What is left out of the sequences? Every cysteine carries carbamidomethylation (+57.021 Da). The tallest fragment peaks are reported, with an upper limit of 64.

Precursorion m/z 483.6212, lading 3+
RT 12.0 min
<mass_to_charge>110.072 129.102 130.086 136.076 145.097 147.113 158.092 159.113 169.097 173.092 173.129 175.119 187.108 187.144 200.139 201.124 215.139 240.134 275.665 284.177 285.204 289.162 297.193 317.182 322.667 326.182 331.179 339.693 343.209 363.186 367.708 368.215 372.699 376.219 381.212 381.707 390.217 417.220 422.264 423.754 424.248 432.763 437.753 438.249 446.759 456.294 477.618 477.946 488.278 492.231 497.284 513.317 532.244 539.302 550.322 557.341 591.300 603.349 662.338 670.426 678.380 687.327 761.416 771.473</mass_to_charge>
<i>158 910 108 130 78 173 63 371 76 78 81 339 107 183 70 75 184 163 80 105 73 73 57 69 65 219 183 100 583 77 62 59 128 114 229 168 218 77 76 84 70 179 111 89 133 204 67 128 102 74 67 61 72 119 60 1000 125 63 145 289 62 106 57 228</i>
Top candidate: KRHQQTITIPAR (confidence 0.99)
Modifications: none | Precursor error: +3.2 ppm | Backbone bonds with an ion: 9 of 11 | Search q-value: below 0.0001 | Species: Bos taurus
Marked peaks:
  110.072 imm(H)
  158.092 y1-NH3
  169.097 int PA
  175.119 y1
  187.144 int TI-CO
  215.139 int TI
  275.665 b4^2+
  285.204 b2
  326.182 y3-NH3
  331.179 b5-NH3^2+
  339.693 b5^2+
  343.209 y3
  381.212 b6-H2O^2+
  381.707 b6-NH3^2+
  390.217 b6^2+
  422.264 b3
  437.753 b7-H2O^2+
  438.249 b7-NH3^2+
  446.759 b7^2+
  456.294 y4
  477.618 precursor-H2O^3+
  477.946 precursor-NH3^3+
  488.278 b8-H2O^2+
  497.284 b8^2+
  550.322 b4
  557.341 y5
  670.426 y6
  678.380 b5
  761.416 b6-H2O
  771.473 y7

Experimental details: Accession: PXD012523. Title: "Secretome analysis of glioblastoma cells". Taxon: Homo sapiens. Sample details: strain: LN308 glioblastoma cell line; material: conditioned medium (secretome); medium: serum-free DMEM; extract: ethanol-precipitated proteins, tryptic digest. For digestion, trypsin was used. Spectra were acquired by HCD fragmentation; the instrument was Q Exactive.